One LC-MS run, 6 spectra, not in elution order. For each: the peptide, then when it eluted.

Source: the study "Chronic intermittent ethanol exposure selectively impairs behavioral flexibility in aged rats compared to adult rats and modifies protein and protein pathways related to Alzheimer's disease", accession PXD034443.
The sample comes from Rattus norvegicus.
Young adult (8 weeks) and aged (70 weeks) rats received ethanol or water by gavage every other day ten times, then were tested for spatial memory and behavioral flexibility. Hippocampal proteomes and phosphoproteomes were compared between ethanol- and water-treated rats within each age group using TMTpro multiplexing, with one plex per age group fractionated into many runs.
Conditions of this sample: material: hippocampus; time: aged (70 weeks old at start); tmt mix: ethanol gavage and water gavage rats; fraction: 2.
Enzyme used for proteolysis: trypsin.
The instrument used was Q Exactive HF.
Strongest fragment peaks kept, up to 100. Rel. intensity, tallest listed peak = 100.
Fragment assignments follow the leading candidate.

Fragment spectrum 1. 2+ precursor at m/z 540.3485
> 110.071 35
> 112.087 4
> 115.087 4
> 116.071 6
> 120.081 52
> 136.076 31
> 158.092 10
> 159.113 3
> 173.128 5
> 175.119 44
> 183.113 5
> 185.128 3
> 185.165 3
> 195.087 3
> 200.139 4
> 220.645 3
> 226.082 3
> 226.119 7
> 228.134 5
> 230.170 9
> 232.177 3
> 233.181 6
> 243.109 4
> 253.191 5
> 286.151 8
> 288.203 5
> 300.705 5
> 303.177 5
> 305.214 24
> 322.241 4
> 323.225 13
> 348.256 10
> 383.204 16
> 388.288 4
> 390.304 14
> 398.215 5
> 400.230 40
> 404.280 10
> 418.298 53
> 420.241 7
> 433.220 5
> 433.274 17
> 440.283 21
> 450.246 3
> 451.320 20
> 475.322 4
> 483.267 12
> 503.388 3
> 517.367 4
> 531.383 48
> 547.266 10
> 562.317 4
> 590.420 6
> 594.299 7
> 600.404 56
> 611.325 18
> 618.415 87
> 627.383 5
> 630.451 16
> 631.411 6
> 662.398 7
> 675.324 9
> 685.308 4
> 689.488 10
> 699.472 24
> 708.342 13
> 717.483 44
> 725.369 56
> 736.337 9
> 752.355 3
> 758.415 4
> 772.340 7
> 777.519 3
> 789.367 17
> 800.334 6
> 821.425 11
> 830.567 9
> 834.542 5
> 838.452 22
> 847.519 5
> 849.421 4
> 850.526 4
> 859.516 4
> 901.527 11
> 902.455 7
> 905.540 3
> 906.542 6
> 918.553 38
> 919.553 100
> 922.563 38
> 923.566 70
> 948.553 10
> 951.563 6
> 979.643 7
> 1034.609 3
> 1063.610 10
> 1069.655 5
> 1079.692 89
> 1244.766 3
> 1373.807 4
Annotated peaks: 175.119 -> y1 +R | 303.177 -> y3 +GA | 450.246 -> y4 +F | 662.398 -> y6 +LV | 418.298 -> b1 +[TMTpro]-L | 531.383 -> b2 +L | 630.451 -> b3 +V | 777.519 -> b4 +F | 834.542 -> b5 +G | 158.092 -> y1-NH3 | 286.151 -> y3-NH3 | 433.220 -> y4-NH3 | 390.304 -> a1 | 503.388 -> a2 | 1079.692 -> precursor | 112.087 -> Imm-R-NH3 | 120.081 -> Imm-F | 305.214 -> intact tag
Peptide call: [TMTpro]-LLVFGAR (confident, 98%)
Elution time: 74.1 minutes

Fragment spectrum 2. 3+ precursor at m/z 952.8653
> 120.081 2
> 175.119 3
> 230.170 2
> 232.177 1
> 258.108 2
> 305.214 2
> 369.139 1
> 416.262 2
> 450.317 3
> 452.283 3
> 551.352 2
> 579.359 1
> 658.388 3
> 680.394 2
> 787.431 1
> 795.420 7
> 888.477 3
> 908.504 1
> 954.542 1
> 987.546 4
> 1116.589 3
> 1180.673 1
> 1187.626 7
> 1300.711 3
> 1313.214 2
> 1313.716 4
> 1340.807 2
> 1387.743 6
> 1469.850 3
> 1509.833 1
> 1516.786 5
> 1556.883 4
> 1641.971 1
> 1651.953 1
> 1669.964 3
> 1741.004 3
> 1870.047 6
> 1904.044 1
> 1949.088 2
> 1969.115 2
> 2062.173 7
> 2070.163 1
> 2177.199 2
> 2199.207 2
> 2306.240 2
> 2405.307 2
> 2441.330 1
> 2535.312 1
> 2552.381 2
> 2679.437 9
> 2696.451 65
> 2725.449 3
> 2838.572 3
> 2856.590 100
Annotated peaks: 175.119 -> y1 +R | 416.262 -> y3 +QI | 658.388 -> y5 +LE | 787.431 -> y6 +E | 888.477 -> y7 +T | 987.546 -> y8 +V | 1116.589 -> y9 +E | 1187.626 -> y10 +A | 1300.711 -> y11 +I | 1387.743 -> y12 +S | 1516.786 -> y13 +E | 1949.088 -> y14 +K[TMTpro] | 2062.173 -> y15 +L | 2177.199 -> y16 +D | 2306.240 -> y17 +E | 2405.307 -> y18 +V | 452.283 -> b1 +[TMTpro]-F | 551.352 -> b2 +V | 680.394 -> b3 +E | 795.420 -> b4 +D | 908.504 -> b5 +L | 1340.807 -> b6 +K[TMTpro] | 1469.850 -> b7 +E | 1556.883 -> b8 +S | 1669.964 -> b9 +I | 1741.004 -> b10 +A | 1870.047 -> b11 +E | 1969.115 -> b12 +V | 2070.163 -> b13 +T | 2199.207 -> b14 +E | 2441.330 -> b16 +LE | 1651.953 -> b9-H2O | 2552.381 -> b17-NH3 | 1641.971 -> a9 | 2856.590 -> precursor | 120.081 -> Imm-F | 305.214 -> intact tag
Peptide call: [TMTpro]-FVEDLK[TMTpro]ESIAEVTELEQIR (confident, 99%)
Elution time: 102.9 minutes

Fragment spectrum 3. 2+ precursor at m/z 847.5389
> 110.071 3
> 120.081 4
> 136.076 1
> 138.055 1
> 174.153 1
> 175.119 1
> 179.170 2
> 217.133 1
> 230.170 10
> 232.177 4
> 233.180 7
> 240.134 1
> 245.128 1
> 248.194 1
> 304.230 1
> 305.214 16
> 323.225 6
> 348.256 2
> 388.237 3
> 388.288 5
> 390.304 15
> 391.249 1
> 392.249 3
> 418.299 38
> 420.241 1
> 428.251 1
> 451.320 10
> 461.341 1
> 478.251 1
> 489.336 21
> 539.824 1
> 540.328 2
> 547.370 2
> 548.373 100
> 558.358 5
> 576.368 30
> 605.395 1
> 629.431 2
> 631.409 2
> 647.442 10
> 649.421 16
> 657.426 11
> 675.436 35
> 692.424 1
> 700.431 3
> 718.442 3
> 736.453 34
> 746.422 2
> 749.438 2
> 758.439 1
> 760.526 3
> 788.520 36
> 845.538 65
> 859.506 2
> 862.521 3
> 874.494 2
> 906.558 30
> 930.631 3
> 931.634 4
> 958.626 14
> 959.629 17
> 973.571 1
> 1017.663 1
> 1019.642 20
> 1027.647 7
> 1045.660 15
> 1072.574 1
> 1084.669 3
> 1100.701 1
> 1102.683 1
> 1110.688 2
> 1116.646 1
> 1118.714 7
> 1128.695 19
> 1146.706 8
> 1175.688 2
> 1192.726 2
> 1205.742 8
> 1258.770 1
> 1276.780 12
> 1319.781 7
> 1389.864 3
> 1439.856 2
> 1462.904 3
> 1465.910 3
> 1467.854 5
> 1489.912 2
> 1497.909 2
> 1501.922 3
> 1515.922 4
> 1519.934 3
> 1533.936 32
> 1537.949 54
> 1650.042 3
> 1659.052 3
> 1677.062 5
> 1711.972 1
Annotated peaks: 451.320 -> y1 +K[TMTpro] | 548.373 -> y2 +P | 649.421 -> y3 +T | 736.453 -> y4 +S | 906.558 -> y6 +GI | 1019.642 -> y7 +L | 1118.714 -> y8 +V | 1205.742 -> y9 +S | 1276.780 -> y10 +A | 418.299 -> b1 +[TMTpro]-I | 489.336 -> b2 +A | 576.368 -> b3 +S | 675.436 -> b4 +V | 788.520 -> b5 +L | 845.538 -> b6 +G | 958.626 -> b7 +I | 1045.660 -> b8 +S | 1146.706 -> b9 +T | 631.409 -> y3-H2O | 718.442 -> y4-H2O | 1100.701 -> y8-H2O | 1258.770 -> y10-H2O | 558.358 -> b3-H2O | 657.426 -> b4-H2O | 1027.647 -> b8-H2O | 1128.695 -> b9-H2O | 390.304 -> a1 | 461.341 -> a2 | 647.442 -> a4 | 760.526 -> a5 | 930.631 -> a7 | 1017.663 -> a8 | 305.214 -> intact tag | 959.629 -> b7 isotope
Peptide call: [TMTpro]-IASVLGISTPK[TMTpro] (confident, 99%)
Elution time: 82.9 minutes

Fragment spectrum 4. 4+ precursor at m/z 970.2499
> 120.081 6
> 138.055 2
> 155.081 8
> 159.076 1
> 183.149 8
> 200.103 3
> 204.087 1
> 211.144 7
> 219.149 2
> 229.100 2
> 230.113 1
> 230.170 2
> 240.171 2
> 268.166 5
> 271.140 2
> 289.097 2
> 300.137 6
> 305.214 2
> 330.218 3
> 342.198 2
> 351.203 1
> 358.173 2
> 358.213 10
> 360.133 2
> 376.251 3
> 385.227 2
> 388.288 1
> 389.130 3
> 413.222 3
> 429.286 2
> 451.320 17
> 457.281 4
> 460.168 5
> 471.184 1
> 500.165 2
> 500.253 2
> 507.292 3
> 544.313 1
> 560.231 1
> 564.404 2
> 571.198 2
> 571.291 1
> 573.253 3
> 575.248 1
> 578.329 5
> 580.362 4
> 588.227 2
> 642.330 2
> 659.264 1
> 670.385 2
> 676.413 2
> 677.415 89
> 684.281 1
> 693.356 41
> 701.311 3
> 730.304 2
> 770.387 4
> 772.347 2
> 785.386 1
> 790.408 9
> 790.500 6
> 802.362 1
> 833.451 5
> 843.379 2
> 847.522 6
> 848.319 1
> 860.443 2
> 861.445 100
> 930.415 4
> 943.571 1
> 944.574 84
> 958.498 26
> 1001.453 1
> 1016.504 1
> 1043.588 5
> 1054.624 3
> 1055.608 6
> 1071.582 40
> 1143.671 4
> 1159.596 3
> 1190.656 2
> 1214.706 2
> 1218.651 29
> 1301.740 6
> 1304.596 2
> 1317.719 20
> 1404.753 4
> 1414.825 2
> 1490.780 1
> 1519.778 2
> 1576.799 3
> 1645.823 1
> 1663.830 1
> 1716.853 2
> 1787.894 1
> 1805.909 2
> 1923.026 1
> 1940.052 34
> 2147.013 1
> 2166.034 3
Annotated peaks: 451.320 -> y1 +K[TMTpro] | 580.362 -> y2 +E | 677.415 -> y3 +P | 790.500 -> y4 +L | 847.522 -> y5 +G | 944.574 -> y6 +P | 1143.671 -> y8 +AQ | 1214.706 -> y9 +A | 1301.740 -> y10 +S | 1414.825 -> y11 +I | 376.251 -> b1 +[TMTpro]-A | 507.292 -> b2 +M | 578.329 -> b3 +A | 693.356 -> b4 +D | 790.408 -> b5 +P | 861.445 -> b6 +A | 958.498 -> b7 +P | 1071.582 -> b8 +I | 1218.651 -> b9 +F | 1317.719 -> b10 +V | 1404.753 -> b11 +S | 1519.778 -> b12 +D | 1576.799 -> b13 +G | 1663.830 -> b14 +S | 1805.909 -> b16 +AA | 1054.624 -> y7-H2O | 1055.608 -> y7-NH3 | 1645.823 -> b14-H2O | 1716.853 -> b15-H2O | 1787.894 -> b16-H2O | 2147.013 -> b19-H2O | 833.451 -> a6 | 1043.588 -> a8 | 1190.656 -> a9 | 155.081 -> int. PG | 159.076 -> int. SA | 183.149 -> int. PI-CO | 200.103 -> int. AQ | 211.144 -> int. PI | 229.100 -> int. PM | 230.113 -> int. SAA | 268.166 -> int. PGL | 271.140 -> int. AAQ | 289.097 -> int. QC[Carbamidomethyl] | 300.137 -> int. PMA | 358.173 -> int. SAAQ | 358.213 -> int. PIF | 360.133 -> int. AQC[Carbamidomethyl] | 389.130 -> int. C[Carbamidomethyl]PM | 413.222 -> int. PMAI | 457.281 -> int. PIFV | 460.168 -> int. C[Carbamidomethyl]PMA | 500.253 -> int. PMAIS | 544.313 -> int. PIFVS | 571.291 -> int. PMAISA | 120.081 -> Imm-F | 305.214 -> intact tag
Peptide call: [TMTpro]-AMADPAPIFVSDGSAAAQC[Carbamidomethyl]PMAISAAQPGLPEK[TMTpro] (confident, 99%)
Elution time: 92.4 minutes

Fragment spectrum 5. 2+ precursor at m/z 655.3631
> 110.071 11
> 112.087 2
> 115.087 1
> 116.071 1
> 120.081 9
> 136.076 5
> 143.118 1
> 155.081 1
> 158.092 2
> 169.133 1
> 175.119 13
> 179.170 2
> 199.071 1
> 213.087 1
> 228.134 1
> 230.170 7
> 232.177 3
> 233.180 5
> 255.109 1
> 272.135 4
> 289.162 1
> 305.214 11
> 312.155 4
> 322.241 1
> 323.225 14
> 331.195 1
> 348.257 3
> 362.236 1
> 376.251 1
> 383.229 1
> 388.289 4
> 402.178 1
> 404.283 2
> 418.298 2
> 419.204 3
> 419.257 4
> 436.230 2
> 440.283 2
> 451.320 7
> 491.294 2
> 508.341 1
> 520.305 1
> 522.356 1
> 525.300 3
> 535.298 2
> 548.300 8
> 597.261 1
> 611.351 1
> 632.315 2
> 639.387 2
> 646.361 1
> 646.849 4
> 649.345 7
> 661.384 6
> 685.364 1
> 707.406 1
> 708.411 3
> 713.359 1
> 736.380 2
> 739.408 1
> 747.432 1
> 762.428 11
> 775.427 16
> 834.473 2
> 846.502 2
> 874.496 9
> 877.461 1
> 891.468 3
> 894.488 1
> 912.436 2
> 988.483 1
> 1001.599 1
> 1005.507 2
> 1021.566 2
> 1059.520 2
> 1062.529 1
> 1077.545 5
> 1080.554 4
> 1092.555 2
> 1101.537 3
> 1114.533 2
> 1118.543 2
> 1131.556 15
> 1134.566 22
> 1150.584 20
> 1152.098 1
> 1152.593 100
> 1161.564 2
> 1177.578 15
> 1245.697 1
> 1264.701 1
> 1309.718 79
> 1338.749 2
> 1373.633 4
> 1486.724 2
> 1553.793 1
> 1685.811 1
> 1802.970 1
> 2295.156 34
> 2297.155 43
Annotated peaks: 175.119 -> y1 +R | 289.162 -> y2 +N | 436.230 -> y3 +F | 535.298 -> y4 +V | 649.345 -> y5 +N | 762.428 -> y6 +L | 891.468 -> y7 +E | 419.257 -> b1 +[TMTpro]-N | 548.300 -> b2 +E | 661.384 -> b3 +L | 775.427 -> b4 +N | 874.496 -> b5 +V | 1021.566 -> b6 +F | 158.092 -> y1-NH3 | 272.135 -> y2-NH3 | 419.204 -> y3-NH3 | 632.315 -> y5-NH3 | 520.305 -> a2 | 747.432 -> a4 | 846.502 -> a5 | 646.361 -> precursor-H2O²⁺ | 646.849 -> precursor-NH3²⁺ | 1309.718 -> precursor | 112.087 -> Imm-R-NH3 | 120.081 -> Imm-F | 305.214 -> intact tag
Peptide call: [TMTpro]-NELNVFNR (confident, 99%)
Elution time: 54.8 minutes

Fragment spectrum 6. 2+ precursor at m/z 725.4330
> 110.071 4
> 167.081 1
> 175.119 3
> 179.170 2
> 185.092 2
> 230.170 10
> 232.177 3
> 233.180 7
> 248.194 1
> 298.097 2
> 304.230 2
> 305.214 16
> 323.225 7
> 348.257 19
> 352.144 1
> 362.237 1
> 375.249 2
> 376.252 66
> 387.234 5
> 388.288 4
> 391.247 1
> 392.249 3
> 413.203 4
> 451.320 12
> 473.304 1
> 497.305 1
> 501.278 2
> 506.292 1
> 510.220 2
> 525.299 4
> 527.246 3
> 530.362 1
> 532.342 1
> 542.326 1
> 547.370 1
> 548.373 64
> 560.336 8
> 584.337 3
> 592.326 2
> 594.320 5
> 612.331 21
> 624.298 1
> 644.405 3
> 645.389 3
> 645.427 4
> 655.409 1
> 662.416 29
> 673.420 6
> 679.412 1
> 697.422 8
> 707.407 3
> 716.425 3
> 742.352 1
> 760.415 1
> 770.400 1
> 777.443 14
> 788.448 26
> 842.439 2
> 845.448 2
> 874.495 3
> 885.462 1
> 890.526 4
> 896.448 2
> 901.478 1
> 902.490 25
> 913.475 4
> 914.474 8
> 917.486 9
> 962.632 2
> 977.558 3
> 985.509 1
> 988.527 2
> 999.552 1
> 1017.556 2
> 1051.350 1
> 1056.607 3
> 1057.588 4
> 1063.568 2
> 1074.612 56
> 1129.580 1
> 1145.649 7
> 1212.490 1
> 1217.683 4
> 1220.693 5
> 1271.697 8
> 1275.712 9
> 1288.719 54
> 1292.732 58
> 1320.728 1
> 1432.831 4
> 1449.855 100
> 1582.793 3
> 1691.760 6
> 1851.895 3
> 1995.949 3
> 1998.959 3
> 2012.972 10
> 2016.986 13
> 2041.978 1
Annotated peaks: 451.320 -> y1 +K[TMTpro] | 548.373 -> y2 +P | 662.416 -> y3 +N | 777.443 -> y4 +D | 890.526 -> y5 +I | 977.558 -> y6 +S | 1074.612 -> y7 +P | 376.252 -> b1 +[TMTpro]-A | 473.304 -> b2 +P | 560.336 -> b3 +S | 673.420 -> b4 +I | 788.448 -> b5 +D | 902.490 -> b6 +N | 999.552 -> b7 +P | 530.362 -> y2-H2O | 644.405 -> y3-H2O | 645.389 -> y3-NH3 | 760.415 -> y4-NH3 | 1056.607 -> y7-H2O | 1057.588 -> y7-NH3 | 542.326 -> b3-H2O | 655.409 -> b4-H2O | 885.462 -> b6-NH3 | 348.257 -> a1 | 532.342 -> a3 | 645.427 -> a4 | 874.495 -> a6 | 716.425 -> precursor-H2O²⁺ | 1449.855 -> precursor | 167.081 -> int. PS-H2O | 185.092 -> int. PS | 413.203 -> int. PSID | 527.246 -> int. PSIDN | 624.298 -> int. PSIDNP | 305.214 -> intact tag
Peptide call: [TMTpro]-APSIDNPK[TMTpro] (confident, 99%)
Elution time: 44.1 minutes